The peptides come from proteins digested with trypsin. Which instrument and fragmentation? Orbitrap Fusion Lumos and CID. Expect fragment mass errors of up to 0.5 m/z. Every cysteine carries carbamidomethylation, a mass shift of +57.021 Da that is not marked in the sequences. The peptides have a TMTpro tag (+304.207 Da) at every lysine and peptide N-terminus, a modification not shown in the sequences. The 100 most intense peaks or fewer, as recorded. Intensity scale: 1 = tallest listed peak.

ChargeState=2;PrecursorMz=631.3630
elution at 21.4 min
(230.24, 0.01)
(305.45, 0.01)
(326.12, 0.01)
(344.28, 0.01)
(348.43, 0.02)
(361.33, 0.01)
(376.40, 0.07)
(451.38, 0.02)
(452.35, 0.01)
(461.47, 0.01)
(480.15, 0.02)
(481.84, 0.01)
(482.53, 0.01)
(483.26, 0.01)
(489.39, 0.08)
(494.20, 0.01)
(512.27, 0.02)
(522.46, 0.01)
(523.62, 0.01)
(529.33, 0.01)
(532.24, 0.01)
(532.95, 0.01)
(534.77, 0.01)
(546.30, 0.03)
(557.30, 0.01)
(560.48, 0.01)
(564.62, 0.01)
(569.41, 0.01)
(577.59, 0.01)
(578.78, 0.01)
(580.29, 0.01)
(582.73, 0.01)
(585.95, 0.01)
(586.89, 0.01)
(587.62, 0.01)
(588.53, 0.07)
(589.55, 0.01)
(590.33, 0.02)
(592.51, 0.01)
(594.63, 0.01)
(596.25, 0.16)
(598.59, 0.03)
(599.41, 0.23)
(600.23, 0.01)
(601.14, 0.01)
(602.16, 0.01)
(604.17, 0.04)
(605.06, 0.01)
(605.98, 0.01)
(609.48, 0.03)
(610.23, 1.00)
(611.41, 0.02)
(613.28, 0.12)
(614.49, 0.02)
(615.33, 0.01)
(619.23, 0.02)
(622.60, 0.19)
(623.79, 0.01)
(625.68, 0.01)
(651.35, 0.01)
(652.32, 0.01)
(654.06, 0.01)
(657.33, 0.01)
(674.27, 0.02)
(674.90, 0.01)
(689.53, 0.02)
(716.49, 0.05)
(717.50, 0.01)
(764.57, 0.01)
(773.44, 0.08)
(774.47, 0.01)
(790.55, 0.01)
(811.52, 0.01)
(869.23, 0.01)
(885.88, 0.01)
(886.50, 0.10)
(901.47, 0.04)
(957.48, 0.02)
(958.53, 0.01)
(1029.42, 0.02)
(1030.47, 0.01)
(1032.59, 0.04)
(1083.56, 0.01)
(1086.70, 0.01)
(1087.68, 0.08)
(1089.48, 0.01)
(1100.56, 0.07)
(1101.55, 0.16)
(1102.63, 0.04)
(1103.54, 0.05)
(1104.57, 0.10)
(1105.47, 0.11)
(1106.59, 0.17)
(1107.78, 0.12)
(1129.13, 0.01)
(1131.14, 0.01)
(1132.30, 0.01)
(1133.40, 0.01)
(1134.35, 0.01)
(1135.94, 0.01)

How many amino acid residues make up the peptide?
Its length is 9 residues.

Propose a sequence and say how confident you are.
AIVQGQGER [99%]

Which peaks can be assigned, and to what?
546.30: y5, 674.27: y6, 886.50: y8, 376.40: b1, 588.53: b3, 716.49: b4, 901.47: b6, 1087.68: b8, 348.43: a1, 489.39: b2 or y4, 773.44: y7 or b5, 622.60: precursor-H2O²⁺, 589.55: b3 isotope, 717.50: b4 isotope

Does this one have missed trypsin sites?
The peptide contains none.